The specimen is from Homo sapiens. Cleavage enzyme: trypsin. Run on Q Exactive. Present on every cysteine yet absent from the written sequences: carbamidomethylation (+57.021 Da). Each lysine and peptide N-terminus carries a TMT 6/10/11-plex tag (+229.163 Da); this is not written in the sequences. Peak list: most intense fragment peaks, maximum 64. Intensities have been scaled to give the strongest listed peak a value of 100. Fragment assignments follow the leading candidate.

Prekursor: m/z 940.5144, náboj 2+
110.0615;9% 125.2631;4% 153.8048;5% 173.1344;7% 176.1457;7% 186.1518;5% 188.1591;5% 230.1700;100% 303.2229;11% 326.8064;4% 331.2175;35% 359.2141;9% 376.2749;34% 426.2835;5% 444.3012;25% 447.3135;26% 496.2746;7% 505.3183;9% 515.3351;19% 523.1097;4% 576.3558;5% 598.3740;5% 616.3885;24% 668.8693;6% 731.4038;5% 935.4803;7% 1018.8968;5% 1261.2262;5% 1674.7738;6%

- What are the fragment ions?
  376.2749 y1 +K, 447.3135 y2 +A, 576.3558 y3 +E, 935.4803 y6 +NNM, 331.2175 b1 +T, 444.3012 b2 +L, 515.3351 b3 +A, 616.3885 b4 +T, 598.3740 b4-H2O, 303.2229 a1, 230.1700 tag ion

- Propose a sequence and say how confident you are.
  * TLATLSENNMEAK [99%]